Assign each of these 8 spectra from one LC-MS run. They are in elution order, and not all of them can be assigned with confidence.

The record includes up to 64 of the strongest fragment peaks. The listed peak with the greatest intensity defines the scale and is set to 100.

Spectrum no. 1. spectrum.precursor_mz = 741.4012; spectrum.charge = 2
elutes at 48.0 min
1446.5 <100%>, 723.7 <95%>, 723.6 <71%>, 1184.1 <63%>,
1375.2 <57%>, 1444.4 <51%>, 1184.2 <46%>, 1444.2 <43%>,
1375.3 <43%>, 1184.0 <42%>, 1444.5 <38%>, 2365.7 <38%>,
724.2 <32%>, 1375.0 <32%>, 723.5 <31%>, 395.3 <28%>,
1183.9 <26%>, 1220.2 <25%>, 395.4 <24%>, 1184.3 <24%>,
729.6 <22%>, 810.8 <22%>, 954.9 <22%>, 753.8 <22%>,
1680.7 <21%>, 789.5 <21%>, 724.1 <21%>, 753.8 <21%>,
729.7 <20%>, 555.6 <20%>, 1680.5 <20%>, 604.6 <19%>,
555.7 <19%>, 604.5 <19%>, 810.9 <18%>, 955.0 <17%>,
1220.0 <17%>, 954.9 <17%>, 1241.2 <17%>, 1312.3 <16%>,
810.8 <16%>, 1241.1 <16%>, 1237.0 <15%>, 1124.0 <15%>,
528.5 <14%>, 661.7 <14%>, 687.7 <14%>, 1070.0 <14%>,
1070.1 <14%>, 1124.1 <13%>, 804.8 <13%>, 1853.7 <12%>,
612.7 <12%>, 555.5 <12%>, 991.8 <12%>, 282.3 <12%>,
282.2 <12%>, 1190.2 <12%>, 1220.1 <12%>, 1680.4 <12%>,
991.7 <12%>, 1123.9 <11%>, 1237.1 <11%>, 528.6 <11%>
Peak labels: 395.3: b3-H2O | 528.5: b4 | 555.6: y5 | 729.6: b6 | 753.8: y7 | 954.9: y9 | 1070.0: y10 | 1124.0: b10 | 1184.1: y11 | 1220.0: b11-NH3 | 1237.0: b11
Leading candidate: [Carbamidomethyl]-IQNDNSPTPVIVK
Certainty: 0.35
Neutral mass: 1480.788 Da

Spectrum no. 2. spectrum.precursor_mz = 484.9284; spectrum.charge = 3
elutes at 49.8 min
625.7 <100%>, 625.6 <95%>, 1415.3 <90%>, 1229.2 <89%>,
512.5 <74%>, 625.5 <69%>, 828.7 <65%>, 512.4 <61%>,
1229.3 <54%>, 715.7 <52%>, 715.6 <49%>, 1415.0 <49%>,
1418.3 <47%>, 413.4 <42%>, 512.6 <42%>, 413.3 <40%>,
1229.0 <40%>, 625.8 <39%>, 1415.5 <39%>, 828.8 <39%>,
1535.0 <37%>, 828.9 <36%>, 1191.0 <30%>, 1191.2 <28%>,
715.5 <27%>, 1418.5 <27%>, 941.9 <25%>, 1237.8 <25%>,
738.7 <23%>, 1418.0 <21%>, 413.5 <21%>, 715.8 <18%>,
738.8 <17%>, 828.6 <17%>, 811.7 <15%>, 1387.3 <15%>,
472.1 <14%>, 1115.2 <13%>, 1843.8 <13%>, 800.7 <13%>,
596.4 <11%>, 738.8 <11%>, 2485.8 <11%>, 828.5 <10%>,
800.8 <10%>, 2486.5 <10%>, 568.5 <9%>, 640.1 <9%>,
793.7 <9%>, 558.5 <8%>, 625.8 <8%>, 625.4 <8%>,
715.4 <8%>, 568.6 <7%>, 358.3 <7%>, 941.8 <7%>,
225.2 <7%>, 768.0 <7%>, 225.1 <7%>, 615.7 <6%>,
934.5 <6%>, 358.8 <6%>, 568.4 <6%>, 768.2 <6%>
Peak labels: 225.2: b2 | 358.3: b6++ | 413.4: y3 | 512.5: y4 | 568.5: b5 | 625.7: y5 | 640.1: b11++ | 715.7: b6 | 738.7: y6 | 811.7: b7-NH3 | 828.7: b7 | 941.9: b8 | 1229.0: y10
Leading candidate: SHNTQFIIVTHR
Certainty: 0.80
Neutral mass: 1451.763 Da

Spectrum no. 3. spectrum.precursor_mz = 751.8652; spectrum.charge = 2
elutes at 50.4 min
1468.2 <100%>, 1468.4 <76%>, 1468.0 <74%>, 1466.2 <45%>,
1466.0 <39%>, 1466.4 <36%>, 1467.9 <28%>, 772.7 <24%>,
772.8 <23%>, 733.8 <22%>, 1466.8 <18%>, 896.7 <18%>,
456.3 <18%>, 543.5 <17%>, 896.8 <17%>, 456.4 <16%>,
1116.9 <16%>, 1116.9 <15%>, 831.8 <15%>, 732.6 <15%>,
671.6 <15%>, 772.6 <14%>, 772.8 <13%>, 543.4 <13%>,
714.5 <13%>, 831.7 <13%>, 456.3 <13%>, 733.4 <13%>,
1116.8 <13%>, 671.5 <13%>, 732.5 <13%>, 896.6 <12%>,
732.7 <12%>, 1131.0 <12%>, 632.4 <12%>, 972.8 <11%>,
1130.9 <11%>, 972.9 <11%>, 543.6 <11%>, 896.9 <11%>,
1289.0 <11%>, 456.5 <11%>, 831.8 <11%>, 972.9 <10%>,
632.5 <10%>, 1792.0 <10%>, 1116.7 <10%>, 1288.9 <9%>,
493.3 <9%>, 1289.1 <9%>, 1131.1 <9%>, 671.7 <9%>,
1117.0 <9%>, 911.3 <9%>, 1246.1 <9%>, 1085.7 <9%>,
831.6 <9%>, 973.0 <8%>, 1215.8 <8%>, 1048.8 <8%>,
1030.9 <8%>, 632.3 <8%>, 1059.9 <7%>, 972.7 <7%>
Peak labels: 632.4: y6 | 733.8: y7 | 896.7: y8 | 1059.9: y9 | 1116.9: y10 | 1215.8: y11
Leading candidate: TSVVGYYTGANSQR
Certainty: 0.80
Neutral mass: 1501.716 Da

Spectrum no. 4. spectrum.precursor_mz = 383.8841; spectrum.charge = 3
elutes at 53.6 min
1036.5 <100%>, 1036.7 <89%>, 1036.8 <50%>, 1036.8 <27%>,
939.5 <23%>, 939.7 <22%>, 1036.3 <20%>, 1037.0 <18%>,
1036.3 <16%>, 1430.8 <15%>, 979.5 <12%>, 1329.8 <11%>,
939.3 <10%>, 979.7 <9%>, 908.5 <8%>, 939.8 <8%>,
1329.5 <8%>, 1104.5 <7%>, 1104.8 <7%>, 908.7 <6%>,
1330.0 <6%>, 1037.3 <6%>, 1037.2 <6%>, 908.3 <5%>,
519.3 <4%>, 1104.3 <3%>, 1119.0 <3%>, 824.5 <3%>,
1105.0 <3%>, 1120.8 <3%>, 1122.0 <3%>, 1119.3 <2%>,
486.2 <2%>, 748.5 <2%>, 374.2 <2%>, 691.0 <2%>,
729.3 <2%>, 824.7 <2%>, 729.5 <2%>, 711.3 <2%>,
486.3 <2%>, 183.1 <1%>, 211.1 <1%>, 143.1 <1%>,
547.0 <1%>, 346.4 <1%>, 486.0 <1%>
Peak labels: 519.3: y9++ | 748.5: b7 | 824.5: y7 | 939.5: y8 | 1036.5: y9
Leading candidate: LPDLATHNLR
Certainty: 0.90
Modified residues: none | Calculated monoisotopic mass: 1148.6302 Da | Precursor mass error: +0.2 ppm | Explained intensity: 25% | Bonds covered: 4 of 9 | Neutral mass: 1148.630 Da

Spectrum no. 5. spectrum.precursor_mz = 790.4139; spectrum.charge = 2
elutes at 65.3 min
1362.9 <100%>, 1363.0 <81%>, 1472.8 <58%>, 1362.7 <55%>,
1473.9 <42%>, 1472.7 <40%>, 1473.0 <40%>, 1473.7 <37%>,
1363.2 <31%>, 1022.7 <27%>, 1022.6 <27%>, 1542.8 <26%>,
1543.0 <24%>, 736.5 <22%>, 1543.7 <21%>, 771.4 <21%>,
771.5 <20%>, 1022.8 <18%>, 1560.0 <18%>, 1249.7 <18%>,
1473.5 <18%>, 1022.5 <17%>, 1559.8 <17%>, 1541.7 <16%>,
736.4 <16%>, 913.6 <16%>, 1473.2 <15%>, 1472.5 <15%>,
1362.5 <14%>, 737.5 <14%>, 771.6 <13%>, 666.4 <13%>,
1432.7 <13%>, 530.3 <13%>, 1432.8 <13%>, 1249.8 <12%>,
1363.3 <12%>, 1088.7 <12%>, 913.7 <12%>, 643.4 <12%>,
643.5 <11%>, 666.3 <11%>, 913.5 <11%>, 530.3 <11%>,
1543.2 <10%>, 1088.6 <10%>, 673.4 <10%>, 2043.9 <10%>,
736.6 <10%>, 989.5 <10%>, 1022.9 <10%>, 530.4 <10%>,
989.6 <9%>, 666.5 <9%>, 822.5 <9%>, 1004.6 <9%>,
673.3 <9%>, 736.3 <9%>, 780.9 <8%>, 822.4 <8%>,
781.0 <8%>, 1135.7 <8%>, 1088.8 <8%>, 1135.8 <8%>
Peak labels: 666.4: y6 | 780.9: precursor-H2O++ | 822.5: y7 | 913.6: b8 | 1004.6: y9-H2O | 1022.7: y9 | 1135.7: y10 | 1249.7: y11 | 1362.9: y12 | 1432.7: b13
Leading candidate: TDLNISLRPYGSDK selected as M+1
Certainty: 0.85
Modified residues: none | Calculated monoisotopic mass: 1577.8049 Da | Explained intensity: 18% | Bonds covered: 7 of 13 | Neutral mass: 1578.813 Da (M+1 peak)

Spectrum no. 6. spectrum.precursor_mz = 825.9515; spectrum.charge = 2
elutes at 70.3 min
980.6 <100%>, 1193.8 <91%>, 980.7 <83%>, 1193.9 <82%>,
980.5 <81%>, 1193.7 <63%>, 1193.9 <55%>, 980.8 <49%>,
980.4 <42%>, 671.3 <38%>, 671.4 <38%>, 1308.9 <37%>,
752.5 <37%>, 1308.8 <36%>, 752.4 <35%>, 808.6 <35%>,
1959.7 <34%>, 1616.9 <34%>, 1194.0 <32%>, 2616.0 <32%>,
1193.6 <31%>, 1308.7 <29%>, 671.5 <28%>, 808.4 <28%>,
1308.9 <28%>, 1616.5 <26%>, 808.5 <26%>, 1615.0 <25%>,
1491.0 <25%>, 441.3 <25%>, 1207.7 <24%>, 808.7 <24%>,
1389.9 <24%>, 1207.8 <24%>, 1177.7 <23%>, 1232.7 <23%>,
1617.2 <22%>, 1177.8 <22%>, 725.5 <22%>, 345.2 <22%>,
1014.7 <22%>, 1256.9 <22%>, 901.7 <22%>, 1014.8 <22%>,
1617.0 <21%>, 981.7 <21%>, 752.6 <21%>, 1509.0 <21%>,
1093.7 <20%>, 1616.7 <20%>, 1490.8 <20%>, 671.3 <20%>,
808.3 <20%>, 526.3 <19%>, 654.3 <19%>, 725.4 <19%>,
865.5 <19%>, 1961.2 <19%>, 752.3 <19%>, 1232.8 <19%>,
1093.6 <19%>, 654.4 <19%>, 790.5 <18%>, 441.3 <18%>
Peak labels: 345.2: y3 | 441.3: b5-NH3 | 654.4: y6-H2O | 790.5: y15++ | 1177.7: b12 | 1193.8: y11 | 1491.0: y14-H2O | 1509.0: y14
Leading candidate: AAIDSPDPVIVVEPTK
Certainty: 0.60
Neutral mass: 1649.888 Da

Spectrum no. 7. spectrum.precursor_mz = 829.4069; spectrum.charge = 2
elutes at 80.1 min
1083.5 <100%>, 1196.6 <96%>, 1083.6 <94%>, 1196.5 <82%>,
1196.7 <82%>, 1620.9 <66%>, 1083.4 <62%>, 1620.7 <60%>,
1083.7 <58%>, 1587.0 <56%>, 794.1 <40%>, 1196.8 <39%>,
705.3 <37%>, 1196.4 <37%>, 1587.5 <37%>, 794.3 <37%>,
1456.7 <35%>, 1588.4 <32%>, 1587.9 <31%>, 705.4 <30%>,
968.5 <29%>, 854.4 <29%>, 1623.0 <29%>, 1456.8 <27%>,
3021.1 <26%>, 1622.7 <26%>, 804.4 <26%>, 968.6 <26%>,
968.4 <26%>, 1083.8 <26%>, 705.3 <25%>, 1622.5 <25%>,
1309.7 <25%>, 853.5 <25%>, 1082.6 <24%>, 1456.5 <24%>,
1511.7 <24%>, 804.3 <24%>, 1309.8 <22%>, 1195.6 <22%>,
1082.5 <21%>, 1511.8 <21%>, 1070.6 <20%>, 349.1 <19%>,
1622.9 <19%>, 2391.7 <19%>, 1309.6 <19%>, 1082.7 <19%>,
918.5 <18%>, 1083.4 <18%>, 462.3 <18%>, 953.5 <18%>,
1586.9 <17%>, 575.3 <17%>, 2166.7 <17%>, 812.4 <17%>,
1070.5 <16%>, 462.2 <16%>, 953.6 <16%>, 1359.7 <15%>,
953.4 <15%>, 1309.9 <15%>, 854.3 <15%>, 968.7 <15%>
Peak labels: 349.1: b3 | 462.3: b4 | 575.3: b5 | 853.5: y8 | 854.3: y8 13C | 968.5: y9 | 1083.5: y10 | 1196.6: y11 | 1309.7: y12 | 1456.7: y13 | 1511.7: b14
Leading candidate: SNFILN[Deamidated]DSSNSAFIK
Certainty: 0.45
Alternatives: SNFILNDSSN[Deamidated]SAFIK (confidence 0.40)
Localization is not certain.
Neutral mass: 1656.799 Da

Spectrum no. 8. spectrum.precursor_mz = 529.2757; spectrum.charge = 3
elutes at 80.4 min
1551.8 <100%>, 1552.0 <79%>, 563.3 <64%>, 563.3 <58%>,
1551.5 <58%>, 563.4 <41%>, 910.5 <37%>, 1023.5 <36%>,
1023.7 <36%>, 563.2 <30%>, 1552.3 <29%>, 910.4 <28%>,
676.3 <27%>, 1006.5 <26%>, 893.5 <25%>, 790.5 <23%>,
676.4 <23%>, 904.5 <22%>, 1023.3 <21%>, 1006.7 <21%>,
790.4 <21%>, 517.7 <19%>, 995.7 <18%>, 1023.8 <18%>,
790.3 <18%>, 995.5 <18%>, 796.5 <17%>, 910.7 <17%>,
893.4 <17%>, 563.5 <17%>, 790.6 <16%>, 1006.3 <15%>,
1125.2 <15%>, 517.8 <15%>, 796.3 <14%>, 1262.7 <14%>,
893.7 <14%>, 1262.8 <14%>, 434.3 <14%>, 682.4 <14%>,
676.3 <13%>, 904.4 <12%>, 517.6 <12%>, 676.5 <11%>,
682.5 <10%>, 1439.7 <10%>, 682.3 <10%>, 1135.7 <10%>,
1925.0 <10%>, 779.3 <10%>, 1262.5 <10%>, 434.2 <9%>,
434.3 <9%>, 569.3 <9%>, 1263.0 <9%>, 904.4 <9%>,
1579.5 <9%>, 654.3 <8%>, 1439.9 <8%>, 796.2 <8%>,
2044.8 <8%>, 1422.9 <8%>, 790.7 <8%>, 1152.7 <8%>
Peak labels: 434.3: y3 | 563.3: y4 | 569.3: b5 | 676.3: y5 | 682.4: b6 | 790.5: y6 | 796.5: b7 | 904.5: y7 | 910.5: b8 | 1023.5: b9 | 1152.7: b10 | 1439.7: b12
Leading candidate: IGHFNINNLEWTK
Certainty: 0.99
Modified residues: none | Calculated monoisotopic mass: 1584.8049 Da | Precursor mass error: +0.2 ppm | Explained intensity: 21% | Bonds covered: 7 of 12 | Neutral mass: 1584.805 Da

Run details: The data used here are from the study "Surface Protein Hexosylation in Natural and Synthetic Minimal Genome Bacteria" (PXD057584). Species listed for the study: Mycoplasmoides genitalium G37 and Mycoplasma mycoides subsp. capri str. GM12. The study tests whether the surface protein hexosylation system, which uses hexoses cleaved from exogenous oligosaccharides, is conserved in minimal-genome mycoplasmas, including the synthetic minimal bacterium JCVI-Syn3A. Membrane-enriched proteins were digested and analysed by LC-MS/MS to find hexosylated peptides and sites. Conditions of this sample: strain: JCVI-Syn3A; material: membrane-enriched cell fraction; genotype: synthetic minimal genome; medium: SP4 medium with 3 mg/mL maltose; time: stationary phase; extract: trypsin/Lys-C digest, C18 cleanup. Enzymatic digestion was performed using trypsin. Measured on LTQ Orbitrap Velos Pro. The fragment scans are low resolution (about ±0.5 m/z).